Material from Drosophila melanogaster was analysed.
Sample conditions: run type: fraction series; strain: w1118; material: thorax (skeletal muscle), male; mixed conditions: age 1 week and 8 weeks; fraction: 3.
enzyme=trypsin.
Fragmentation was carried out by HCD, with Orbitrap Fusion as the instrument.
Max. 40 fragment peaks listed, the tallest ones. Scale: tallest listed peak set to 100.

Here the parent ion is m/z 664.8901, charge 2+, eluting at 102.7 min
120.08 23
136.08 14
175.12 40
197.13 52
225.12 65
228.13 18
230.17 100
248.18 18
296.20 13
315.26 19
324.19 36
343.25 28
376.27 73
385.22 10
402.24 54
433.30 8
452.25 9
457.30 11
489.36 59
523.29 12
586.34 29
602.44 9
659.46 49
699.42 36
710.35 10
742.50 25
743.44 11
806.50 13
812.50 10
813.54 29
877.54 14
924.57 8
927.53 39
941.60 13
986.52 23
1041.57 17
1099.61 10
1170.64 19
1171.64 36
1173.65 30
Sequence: (+229.16)-INELLDNLR [99%]
Modified residues: a TMT 6/10/11-plex tag on the N-terminus
Source protein: Vacuolar protein sorting-associated protein 8 homolog (Vps8, Q9VRX2)
Location: 914-922
Organism: Drosophila melanogaster
Residues whose order the peaks leave open: none
Fragment ions: 175.12 is y1, 402.24 is y3, 743.44 is y6, 986.52 is y8, 343.25 is b1, 457.30 is b2, 586.34 is b3, 699.42 is b4, 812.50 is b5, 927.53 is b6, 1041.57 is b7, 385.22 is y3-NH3, 315.26 is a1, 230.17 is cleaved tag